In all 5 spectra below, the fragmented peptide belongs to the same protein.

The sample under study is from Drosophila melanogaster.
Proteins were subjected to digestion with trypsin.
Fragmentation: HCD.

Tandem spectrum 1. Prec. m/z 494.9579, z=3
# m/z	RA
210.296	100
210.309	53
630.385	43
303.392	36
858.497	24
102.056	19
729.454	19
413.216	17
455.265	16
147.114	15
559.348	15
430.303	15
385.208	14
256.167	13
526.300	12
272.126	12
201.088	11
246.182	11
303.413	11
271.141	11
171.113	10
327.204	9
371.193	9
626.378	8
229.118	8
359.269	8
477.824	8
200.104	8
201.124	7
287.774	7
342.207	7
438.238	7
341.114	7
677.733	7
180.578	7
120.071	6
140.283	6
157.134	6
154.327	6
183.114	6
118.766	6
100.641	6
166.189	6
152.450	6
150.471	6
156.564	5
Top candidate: AQAAIAVEVAEALVK
How sure: 99%
Ions assigned:
- 102.056: imm(E)
- 147.114: y1+
- 200.104: b2+
- 246.182: y2+
- 256.167: AAI internal
- 271.141: b3+
- 272.126: AEA internal
- 327.204: AAIA internal
- 359.269: y3+
- 371.193: VAEA internal
- 385.208: AEAL internal
- 430.303: y4+
- 438.238: b5-NH3+
- 455.265: b5+
- 526.300: b6+
- 559.348: y5+
- 630.385: y6+
- 729.454: y7+
- 858.497: y8+

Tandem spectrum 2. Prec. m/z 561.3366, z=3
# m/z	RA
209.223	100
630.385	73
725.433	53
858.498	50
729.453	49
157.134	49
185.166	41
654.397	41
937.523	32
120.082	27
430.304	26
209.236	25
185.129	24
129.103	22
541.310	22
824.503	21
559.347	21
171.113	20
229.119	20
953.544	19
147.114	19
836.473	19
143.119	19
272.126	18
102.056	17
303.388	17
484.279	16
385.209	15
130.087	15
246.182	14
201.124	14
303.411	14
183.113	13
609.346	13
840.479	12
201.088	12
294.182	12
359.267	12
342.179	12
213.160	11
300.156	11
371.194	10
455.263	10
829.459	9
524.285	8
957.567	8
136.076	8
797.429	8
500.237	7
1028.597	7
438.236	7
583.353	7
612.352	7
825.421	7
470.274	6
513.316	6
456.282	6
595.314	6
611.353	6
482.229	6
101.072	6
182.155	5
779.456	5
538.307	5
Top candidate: AKAQAAIAVEVAEALVK
How sure: 99%
Ions assigned:
- 101.072: imm(Q)
- 102.056: imm(E)
- 129.103: y1-H2O+
- 130.087: y1-NH3+
- 143.119: AV-CO internal
- 147.114: y1+
- 157.134: AI-CO internal
- 171.113: AV internal
- 183.113: b2-NH3+
- 185.129: AI internal
- 185.166: LV-CO internal
- 201.088: AE internal
- 201.124: VE-CO internal
- 213.160: LV internal
- 229.119: VE internal
- 246.182: y2+
- 272.126: AEA internal
- 300.156: AVE internal
- 342.179: AQAA internal
- 359.267: y3+
- 371.194: VAEA internal
- 385.209: AEAL internal
- 430.304: y4+
- 470.274: b5+
- 513.316: a6+
- 524.285: b6-NH3+
- 541.310: b6+
- 559.347: y5+
- 630.385: y6+
- 654.397: b7+
- 725.433: b8+
- 729.453: y7+
- 824.503: b9+
- 840.479: y8-H2O+
- 858.498: y8+
- 953.544: b10+
- 957.567: y9+
- 1028.597: y10+

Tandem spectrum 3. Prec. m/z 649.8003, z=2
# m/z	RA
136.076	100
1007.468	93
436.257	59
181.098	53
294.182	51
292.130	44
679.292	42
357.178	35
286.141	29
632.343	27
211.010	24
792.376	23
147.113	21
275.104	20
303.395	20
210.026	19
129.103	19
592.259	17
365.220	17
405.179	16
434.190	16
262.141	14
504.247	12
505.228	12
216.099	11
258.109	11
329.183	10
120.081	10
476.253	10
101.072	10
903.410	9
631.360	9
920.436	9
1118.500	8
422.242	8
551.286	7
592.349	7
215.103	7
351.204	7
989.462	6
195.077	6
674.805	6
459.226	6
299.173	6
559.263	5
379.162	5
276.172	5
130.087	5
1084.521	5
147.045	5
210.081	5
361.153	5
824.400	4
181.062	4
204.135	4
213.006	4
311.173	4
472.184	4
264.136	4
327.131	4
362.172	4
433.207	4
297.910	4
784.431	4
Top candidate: YQSQLSSAGDDK
How sure: 99%
Ions assigned:
- 101.072: imm(Q)
- 129.103: y1-H2O+
- 130.087: y1-NH3+
- 136.076: imm(Y)
- 147.113: y1+
- 216.099: QS internal
- 262.141: y2+
- 264.136: a2+
- 275.104: b2-NH3+
- 292.130: b2+
- 311.173: SQL-H2O internal
- 329.183: SQL internal
- 361.153: b3-H2O+
- 379.162: b3+
- 434.190: y4+
- 505.228: y5+
- 559.263: y11-H2O++
- 592.259: y6+
- 679.292: y7+
- 792.376: y8+
- 903.410: y9-NH3+
- 920.436: y9+
- 989.462: y10-H2O+
- 1007.468: y10+
- 1118.500: y11-NH3+

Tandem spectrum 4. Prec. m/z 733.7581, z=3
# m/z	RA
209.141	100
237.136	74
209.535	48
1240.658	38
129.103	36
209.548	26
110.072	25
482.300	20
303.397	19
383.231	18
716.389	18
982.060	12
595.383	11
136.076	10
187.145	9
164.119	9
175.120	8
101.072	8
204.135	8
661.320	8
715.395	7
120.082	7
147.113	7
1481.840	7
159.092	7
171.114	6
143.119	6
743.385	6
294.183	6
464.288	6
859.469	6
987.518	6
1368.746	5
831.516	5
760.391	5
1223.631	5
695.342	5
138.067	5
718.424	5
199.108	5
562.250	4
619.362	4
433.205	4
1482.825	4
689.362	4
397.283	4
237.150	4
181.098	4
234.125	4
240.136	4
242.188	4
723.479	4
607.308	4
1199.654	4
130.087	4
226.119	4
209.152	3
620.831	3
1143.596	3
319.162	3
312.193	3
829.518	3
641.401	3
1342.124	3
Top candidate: HVPTLAVLKPGVVQVVENDGK
How sure: 99%
Ions assigned:
- 101.072: imm(Q)
- 110.072: imm(H)
- 129.103: y1-H2O+
- 130.087: y1-NH3+
- 143.119: AV-CO internal
- 147.113: y1+
- 171.114: AV internal
- 181.098: PT-H2O internal
- 199.108: PT internal
- 204.135: y2+
- 209.141: a2+
- 237.136: b2+
- 242.188: LK internal
- 294.183: PTL-H2O internal
- 312.193: PTL internal
- 319.162: y3+
- 383.231: PTLA internal
- 397.283: LAVL internal
- 433.205: y4+
- 482.300: PTLAV internal
- 562.250: y5+
- 595.383: PTLAVL internal
- 619.362: b6+
- 620.831: y12++
- 661.320: y6+
- 718.424: b7+
- 760.391: y7+
- 831.516: b8+
- 982.060: y19++
- 987.518: y9+
- 1143.596: y11+
- 1223.631: y12-NH3+
- 1240.658: y12+
- 1368.746: y13+
- 1481.840: y14+

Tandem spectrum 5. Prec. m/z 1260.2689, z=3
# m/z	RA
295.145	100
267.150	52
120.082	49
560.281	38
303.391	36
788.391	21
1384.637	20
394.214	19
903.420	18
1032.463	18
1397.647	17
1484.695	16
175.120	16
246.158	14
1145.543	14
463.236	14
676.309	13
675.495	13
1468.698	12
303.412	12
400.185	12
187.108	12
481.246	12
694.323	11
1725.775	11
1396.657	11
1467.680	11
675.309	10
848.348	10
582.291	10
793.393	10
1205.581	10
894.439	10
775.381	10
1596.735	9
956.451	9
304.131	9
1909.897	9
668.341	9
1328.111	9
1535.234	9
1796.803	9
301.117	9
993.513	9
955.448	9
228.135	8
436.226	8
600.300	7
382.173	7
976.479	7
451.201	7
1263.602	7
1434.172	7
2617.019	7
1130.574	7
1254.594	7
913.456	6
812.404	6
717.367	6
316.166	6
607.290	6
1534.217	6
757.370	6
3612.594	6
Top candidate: FFVSSGSVTVNEDSSVQVLAEEAHNIEDIDANEAR
How sure: 99%
Ions assigned:
- 120.082: imm(F)
- 175.120: y1+
- 187.108: VS internal
- 228.135: VQ internal
- 246.158: y2+
- 267.150: a2+
- 295.145: b2+
- 301.117: DAN internal
- 394.214: b3+
- 463.236: b4-H2O+
- 481.246: b4+
- 560.281: y5+
- 607.290: b6-H2O+
- 675.309: y6+
- 694.323: b7-H2O+
- 788.391: y7+
- 793.393: b8-H2O+
- 894.439: b9-H2O+
- 903.420: y8+
- 955.448: y17++
- 993.513: b10-H2O+
- 1032.463: y9+
- 1145.543: y10+
- 1205.581: y22++
- 1254.594: b12+
- 1384.637: y25++
- 1396.657: y12+
- 1434.172: y26++
- 1467.680: y13+
- 1484.695: y27++
- 1534.217: y28++
- 1596.735: y14+
- 1725.775: y15+
- 1796.803: y16+
- 1909.897: y17+

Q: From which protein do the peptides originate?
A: ATP synthase F(1) complex subunit delta, mitochondrial (ATPsyndelta, Q9W2X6).

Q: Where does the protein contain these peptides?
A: HVPTLAVLKPGVVQVVENDGK (62-82), FFVSSGSVTVNEDSSVQVLAEEAHNIEDIDANEAR (86-120), YQSQLSSAGDDK (126-137), AKAQAAIAVEVAEALVK (138-154), AQAAIAVEVAEALVK (140-154).

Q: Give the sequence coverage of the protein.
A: Together they cover 85 out of 157 residues (54%).